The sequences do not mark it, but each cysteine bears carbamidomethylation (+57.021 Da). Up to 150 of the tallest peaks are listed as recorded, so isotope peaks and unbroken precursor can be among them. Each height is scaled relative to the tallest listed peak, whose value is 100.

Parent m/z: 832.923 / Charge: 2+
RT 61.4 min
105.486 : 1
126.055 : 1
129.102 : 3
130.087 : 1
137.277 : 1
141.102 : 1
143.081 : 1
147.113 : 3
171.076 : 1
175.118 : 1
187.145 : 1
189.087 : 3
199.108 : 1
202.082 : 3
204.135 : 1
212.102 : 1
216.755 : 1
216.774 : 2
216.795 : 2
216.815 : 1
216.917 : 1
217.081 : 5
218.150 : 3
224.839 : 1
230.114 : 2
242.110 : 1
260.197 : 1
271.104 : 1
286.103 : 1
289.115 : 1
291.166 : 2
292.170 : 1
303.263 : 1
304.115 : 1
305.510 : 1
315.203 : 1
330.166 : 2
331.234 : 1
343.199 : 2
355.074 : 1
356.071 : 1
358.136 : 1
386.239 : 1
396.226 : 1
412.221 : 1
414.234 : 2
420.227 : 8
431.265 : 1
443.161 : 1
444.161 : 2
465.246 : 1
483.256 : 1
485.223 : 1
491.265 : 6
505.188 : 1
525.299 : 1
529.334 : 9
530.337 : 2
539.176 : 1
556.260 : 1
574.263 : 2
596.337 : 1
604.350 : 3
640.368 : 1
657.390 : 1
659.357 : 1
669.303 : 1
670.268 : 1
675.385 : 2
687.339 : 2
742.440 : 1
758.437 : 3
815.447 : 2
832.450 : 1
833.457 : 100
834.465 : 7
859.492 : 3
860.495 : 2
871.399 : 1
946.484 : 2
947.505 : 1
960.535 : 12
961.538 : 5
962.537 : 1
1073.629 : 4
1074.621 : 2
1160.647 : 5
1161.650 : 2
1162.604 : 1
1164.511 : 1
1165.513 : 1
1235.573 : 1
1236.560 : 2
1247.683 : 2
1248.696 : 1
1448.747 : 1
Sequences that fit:
* SESNSSITTTQPTIAK | 0.99
Chemical formula: C68H117N19O29 | Calculated mass: 1663.8265 Da | From protein: Dystonin (DST, Q03001) | Residues the ladder does not order: S1-E2, P12-T13
Peak annotations:
ion	m/z
y1	147.113
y2	218.150
y3	331.234
y5	529.334
y6	657.390
y7	758.437
y8	859.492
y9	960.535
y10	1073.629
y11	1160.647
y12	1247.683
y14	1448.747
b2	217.081
b3	304.115
b5	505.188
y1-H2O	129.102
y1-NH3	130.087
y6-NH3	640.368
b3-H2O	286.103
a2	189.087
int(SNS-H2O)	271.104
int(SNS)	289.115
y5 iso1	530.337
y8 iso1	860.495
y9 iso1	961.538
y9 iso2	962.537
y11 iso1	1161.650
y12 iso1	1248.696

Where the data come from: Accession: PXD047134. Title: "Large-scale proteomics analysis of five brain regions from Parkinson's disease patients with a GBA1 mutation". Organism of origin: Homo sapiens. Non-targeted proteomics of post-mortem brain tissue from Parkinson's disease patients with a GBA1 mutation, idiopathic Parkinson's disease patients and matched controls. The study asks how protein levels and pathways differ between these groups across five brain regions. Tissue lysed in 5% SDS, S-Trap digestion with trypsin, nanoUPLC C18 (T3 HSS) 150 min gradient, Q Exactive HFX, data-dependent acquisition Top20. Enzyme used for proteolysis: trypsin. Method used for fragmentation: HCD.